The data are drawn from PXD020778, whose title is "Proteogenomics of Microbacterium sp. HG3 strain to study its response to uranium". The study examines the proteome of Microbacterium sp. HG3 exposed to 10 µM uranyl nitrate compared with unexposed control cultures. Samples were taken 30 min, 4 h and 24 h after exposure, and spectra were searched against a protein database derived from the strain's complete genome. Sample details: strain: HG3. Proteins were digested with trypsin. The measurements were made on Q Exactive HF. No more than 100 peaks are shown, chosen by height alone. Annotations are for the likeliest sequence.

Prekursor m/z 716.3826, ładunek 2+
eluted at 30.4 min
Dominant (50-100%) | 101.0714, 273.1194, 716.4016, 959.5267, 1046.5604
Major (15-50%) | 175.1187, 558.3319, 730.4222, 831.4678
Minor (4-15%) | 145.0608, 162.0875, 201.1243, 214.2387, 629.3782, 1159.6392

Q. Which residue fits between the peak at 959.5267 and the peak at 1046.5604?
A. Gap: 87.0337 | Match: serine (S) | Residue mass: 87.0320

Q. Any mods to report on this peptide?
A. No, nothing to report.

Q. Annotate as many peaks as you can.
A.
y1	175.1187
y6	558.3319
y7	629.3782
y8	730.4222
y9	831.4678
y11	959.5267
y12	1046.5604
y13	1159.6392
b2	145.0608
b3	273.1194
int(LS)	201.1243
Q immonium	101.0714

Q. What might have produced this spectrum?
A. SGQLSGATTAGAAALR, almost certain, 99%

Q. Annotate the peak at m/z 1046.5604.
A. The peak at m/z 1046.5604 is assigned to y12, which represents the last 12 residues (SGATTAGAAALR), charge 1+.

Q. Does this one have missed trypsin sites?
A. No missed cleavages.

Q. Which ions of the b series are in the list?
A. b2 and b3.